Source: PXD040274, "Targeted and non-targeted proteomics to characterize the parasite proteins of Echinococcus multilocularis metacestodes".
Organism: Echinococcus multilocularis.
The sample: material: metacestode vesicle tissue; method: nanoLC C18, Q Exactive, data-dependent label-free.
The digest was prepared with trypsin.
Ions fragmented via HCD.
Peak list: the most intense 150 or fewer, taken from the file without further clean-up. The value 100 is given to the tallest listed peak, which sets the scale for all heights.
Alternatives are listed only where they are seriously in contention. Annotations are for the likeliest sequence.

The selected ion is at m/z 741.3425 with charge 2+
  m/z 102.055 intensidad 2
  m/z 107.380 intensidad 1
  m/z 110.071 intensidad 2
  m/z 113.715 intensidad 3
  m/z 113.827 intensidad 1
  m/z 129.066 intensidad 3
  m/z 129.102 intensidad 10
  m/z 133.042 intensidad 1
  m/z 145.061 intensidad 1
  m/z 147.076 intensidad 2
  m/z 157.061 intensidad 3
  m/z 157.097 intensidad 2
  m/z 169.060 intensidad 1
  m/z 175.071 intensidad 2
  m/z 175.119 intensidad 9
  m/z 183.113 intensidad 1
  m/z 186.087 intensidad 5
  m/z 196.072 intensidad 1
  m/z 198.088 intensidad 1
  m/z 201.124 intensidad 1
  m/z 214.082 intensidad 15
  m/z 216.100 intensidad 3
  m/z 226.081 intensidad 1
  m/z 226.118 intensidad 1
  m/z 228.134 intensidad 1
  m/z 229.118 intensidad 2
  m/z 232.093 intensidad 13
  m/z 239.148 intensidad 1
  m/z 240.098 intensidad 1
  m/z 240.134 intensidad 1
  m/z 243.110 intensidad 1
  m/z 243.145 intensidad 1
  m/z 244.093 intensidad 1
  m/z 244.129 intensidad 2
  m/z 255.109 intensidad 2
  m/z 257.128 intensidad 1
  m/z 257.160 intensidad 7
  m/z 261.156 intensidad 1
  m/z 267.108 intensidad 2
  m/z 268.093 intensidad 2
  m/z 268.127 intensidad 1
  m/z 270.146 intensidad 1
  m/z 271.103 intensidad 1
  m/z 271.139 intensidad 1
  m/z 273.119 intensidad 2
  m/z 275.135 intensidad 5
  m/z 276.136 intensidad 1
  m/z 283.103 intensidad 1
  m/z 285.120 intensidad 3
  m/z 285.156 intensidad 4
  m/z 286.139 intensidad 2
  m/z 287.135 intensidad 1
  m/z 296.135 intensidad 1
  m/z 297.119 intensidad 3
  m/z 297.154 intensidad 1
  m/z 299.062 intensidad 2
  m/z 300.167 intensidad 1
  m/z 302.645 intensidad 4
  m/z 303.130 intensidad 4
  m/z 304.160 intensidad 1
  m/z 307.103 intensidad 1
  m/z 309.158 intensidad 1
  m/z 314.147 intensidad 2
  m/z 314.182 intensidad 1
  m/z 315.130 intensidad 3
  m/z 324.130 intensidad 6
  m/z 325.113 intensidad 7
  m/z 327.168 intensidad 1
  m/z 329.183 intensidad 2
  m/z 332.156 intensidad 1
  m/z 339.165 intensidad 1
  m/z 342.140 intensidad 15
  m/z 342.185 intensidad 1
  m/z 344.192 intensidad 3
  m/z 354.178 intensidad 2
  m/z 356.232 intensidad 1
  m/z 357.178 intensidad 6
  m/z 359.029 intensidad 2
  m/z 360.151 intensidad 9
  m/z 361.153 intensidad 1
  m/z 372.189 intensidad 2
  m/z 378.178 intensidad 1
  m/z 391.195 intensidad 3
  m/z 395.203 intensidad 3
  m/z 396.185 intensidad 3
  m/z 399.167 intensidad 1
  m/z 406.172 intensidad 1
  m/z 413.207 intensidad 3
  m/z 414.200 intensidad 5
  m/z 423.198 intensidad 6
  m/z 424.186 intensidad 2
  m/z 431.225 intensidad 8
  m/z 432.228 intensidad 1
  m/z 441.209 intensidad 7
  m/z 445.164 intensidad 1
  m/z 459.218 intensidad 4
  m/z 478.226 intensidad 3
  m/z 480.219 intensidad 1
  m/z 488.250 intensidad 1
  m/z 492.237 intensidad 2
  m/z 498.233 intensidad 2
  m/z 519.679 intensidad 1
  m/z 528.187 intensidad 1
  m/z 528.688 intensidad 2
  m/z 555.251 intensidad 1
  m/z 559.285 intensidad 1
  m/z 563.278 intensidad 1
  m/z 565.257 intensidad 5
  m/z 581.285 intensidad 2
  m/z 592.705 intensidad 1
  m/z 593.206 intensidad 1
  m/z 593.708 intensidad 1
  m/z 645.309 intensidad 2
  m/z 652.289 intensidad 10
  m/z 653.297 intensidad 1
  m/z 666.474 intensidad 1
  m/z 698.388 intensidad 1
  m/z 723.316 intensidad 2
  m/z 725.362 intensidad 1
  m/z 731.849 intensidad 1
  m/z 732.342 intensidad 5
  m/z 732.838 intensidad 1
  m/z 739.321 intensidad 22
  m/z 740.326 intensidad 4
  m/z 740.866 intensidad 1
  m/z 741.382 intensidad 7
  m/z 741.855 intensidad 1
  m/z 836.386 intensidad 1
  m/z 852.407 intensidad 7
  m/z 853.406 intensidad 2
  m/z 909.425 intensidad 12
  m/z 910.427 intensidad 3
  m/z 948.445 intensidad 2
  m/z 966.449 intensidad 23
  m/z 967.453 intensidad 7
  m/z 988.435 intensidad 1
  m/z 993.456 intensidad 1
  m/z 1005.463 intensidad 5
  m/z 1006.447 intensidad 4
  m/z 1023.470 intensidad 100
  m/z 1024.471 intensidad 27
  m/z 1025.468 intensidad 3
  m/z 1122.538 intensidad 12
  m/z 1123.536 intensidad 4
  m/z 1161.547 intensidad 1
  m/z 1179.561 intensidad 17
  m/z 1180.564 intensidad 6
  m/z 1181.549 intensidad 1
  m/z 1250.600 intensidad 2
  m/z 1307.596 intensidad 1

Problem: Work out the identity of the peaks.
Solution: y1 at 175.119, y2 at 304.160, y3 at 391.195, y4 at 478.226, y5 at 565.257, y6 at 652.289, y7 at 739.321, y8 at 852.407, y9 at 909.425, y10 at 966.449, y11 at 1023.470, y12 at 1122.538, y13 at 1179.561, y14 at 1250.600, b2 at 175.071, b3 at 232.093, b4 at 303.130, b5 at 360.151, b6 at 459.218, y2-17 at 287.135, y10-18 at 948.445, y11-18 at 1005.463, y11-17 at 1006.447, y13-18 at 1161.547, y15-18^2+ at 645.309, b2-18 at 157.061, b3-18 at 214.082, b4-18 at 285.120, b5-18 at 342.140, b6-18 at 441.209, b7-18 at 498.233, b8-18 at 555.251, b10-18 at 725.362, a2 at 147.076, a4 at 275.135, a5 at 332.156, a6 at 431.225, precursor-18^2+ at 732.342, int(GA) at 129.066, int(GV-28) at 129.102, int(SG) at 145.061, int(GV) at 157.097, int(LS-18) at 183.113, int(GAG) at 186.087, int(SGA-18) at 198.088, int(LS) at 201.124, int(SGA) at 216.100, int(AGV) at 228.134, int(GVGG) at 271.139, int(SGAG) at 273.119, int(GAGV) at 285.156, immonium E at 102.055, a4 isotope at 276.136, b5 isotope at 361.153, a6 isotope at 432.228, y6 isotope at 653.297, precursor-18^2+ isotope at 732.838, y7 isotope at 740.326, y8 isotope at 853.406, y9 isotope at 910.427, y10 isotope at 967.453, y11 isotope at 1024.471, y11 2nd isotope at 1025.468, y12 isotope at 1123.536, y13 isotope at 1180.564

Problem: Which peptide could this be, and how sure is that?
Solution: SSGAGVGGGLSSSSSER
Reliability: 0.99

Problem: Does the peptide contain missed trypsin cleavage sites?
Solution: No missed sites.